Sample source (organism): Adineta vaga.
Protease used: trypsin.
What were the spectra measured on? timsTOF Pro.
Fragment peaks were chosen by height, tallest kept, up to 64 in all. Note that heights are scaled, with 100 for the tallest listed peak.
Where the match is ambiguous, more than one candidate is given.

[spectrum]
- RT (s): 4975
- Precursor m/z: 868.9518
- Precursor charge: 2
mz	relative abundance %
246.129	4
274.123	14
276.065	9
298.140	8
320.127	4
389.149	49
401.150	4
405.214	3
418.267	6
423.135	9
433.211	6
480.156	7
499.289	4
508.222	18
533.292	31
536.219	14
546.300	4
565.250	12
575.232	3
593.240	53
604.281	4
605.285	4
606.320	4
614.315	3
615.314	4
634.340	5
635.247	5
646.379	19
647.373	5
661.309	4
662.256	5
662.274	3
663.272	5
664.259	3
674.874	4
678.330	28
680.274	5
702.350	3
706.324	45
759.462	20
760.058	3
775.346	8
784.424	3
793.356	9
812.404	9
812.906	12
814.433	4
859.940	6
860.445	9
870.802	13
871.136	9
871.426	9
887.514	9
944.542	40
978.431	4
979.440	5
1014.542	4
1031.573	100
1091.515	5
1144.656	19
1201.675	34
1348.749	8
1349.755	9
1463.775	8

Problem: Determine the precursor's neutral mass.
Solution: Evaluating 2 × (m/z − 1.00728) gives 1735.889 Da.

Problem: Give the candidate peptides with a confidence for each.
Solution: LC[Carbamidomethyl]DFGISGQLIDSIAK
Certainty: 99%

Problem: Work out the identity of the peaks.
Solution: a2 at 246.129, b2 at 274.123, int. C[Carbamidomethyl]D at 276.065, int. DFG at 320.127, b3 at 389.149, int. FGIS at 405.214, y4 at 418.267, int. C[Carbamidomethyl]DF at 423.135, int. DFGI at 433.211, int. C[Carbamidomethyl]DFG at 480.156, a4 at 508.222, y5 at 533.292, b4 at 536.219, b5-H2O at 575.232, b5 at 593.240, y6 at 646.379, y13++ at 674.874, a6 at 678.330, b6 at 706.324, y7 at 759.462, b7-H2O at 775.346, b7 at 793.356, y15++ at 812.404, y15++ isotope at 812.906, prec-H2O++ at 859.940, prec-NH3++ at 860.445, y8 at 887.514, y9 at 944.542, b9 at 978.431, y10-NH3 at 1014.542, y10 at 1031.573, b10 at 1091.515, y11 at 1144.656, y12 at 1201.675, y13 at 1348.749, y13 isotope at 1349.755, y14 at 1463.775

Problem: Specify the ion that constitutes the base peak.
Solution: m/z 1031.573 is labelled y10, which refers to the last 10 residues (SGQLIDSIAK), charge 1+.

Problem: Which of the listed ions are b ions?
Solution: b2, b3, b4, b5, b6, b7, b9 and b10.

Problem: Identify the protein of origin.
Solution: mitogen-activated protein kinase kinase (EDS130_LOCUS21583, A0A814R9Z5, Adineta ricciae), residues 234 to 249 (shared; other genes: 10).

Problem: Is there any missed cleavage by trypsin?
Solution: No, none.